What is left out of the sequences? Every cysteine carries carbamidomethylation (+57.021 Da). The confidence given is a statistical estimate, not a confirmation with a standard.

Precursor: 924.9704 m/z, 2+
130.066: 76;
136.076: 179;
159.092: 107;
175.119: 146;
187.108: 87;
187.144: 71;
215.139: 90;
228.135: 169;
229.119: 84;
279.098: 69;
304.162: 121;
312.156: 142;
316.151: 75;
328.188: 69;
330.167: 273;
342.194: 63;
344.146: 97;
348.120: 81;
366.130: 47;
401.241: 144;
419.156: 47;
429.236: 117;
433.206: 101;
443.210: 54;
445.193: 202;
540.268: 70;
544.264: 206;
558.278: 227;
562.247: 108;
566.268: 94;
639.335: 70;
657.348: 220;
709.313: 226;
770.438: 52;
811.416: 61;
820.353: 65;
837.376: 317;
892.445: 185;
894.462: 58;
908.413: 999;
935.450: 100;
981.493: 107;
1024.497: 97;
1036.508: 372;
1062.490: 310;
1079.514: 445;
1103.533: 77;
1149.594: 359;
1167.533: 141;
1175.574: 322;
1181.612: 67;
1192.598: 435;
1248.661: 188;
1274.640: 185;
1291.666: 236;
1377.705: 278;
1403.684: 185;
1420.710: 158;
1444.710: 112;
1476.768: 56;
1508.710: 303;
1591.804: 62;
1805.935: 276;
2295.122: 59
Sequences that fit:
- ITDVEVLK(carb)AQFEEER, 0.90
Theoretical neutral mass: 1847.9265 Da
Error: -0.1 ppm
Protein's organism: Enterobacter cloacae
Measured neutral mass: 1847.926 Da
Peak identities: [(175.119, "y1"), (187.144, "a2"), (215.139, "b2"), (229.119, "internal-VE"), (304.162, "y2"), (312.156, "b3-H2O"), (316.151, "internal-TDV"), (328.188, "internal-VEV"), (330.167, "b3"), (344.146, "internal-DVE"), (401.241, "a4"), (429.236, "b4"), (433.206, "y3"), (443.210, "internal-DVEV"), (445.193, "internal-TDVE"), (558.278, "b5"), (562.247, "y4"), (639.335, "b6-H2O"), (657.348, "b6"), (709.313, "y5"), (770.438, "b7"), (820.353, "y6-NH3"), (837.376, "y6"), (908.413, "y7"), (1062.490, "y8-NH3"), (1079.514, "y8"), (1175.574, "y9-NH3"), (1192.598, "y9"), (1274.640, "y10-NH3"), (1291.666, "y10"), (1403.684, "y11-NH3"), (1420.710, "y11")]

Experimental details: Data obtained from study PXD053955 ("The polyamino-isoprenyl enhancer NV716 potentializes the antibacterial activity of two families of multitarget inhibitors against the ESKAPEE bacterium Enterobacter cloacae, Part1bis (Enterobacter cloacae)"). The sample derives from Enterobacter cloacae. Sample details: strain: ATCC 23355; material: cell lysate; extract: streptavidin enrichment of click-labelled proteins. Proteins were cut into peptides with trypsin. Mass spectrometer: Q Exactive Plus. The peak lists were processed by MaxQuant, which moves fragments of known charge to their 1+ m/z.